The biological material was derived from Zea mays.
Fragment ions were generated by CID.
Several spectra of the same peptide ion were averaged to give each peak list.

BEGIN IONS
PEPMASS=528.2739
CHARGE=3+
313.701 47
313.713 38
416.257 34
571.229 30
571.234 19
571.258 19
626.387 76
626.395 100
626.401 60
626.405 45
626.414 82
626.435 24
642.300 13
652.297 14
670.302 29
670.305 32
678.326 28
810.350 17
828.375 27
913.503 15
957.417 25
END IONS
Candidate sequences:
- SPGVDDVTGEPLIQR: 0.90
Mods: none; Calculated mass: 1581.7999 Da; Matched intensity: 39%; Backbone bonds with an ion: 5 of 14; Order not shown by the fragments: S1-D6, T8-G9, P11-L12, I13-R15
Fragment assignments:
313.701,y5++
416.257,y3
571.234,b6
626.401,y5
642.300,a7
652.297,b7-H2O
670.305,b7
810.350,b9-H2O
828.375,b9
913.503,y8
957.417,b10